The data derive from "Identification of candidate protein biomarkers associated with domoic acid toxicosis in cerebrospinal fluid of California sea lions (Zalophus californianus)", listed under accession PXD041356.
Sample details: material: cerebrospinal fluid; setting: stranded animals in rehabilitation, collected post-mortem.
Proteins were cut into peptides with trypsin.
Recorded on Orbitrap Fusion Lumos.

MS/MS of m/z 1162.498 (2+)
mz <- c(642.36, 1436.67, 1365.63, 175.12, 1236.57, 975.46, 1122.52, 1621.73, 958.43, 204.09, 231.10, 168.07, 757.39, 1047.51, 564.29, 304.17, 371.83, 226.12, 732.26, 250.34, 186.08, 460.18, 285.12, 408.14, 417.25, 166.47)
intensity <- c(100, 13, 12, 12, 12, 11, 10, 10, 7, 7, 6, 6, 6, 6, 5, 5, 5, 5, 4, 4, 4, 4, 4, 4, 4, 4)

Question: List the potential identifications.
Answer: TENDENGQAENFSMDPQLER (confident)

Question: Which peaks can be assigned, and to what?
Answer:
175.12 → y1
304.17 → y2
417.25 → y3
642.36 → y5
757.39 → y6
975.46 → y8
1122.52 → y9
1236.57 → y10
1365.63 → y11
1436.67 → y12
1621.73 → y14
231.10 → b2
460.18 → b4
958.43 → y8-NH3

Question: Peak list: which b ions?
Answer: b2 and b4.

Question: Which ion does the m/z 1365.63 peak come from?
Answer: The annotation at m/z 1365.63 is y11, which stands for the last 11 residues (ENFSMDPQLER), charge 1+.

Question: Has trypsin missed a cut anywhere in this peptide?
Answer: Zero missed sites.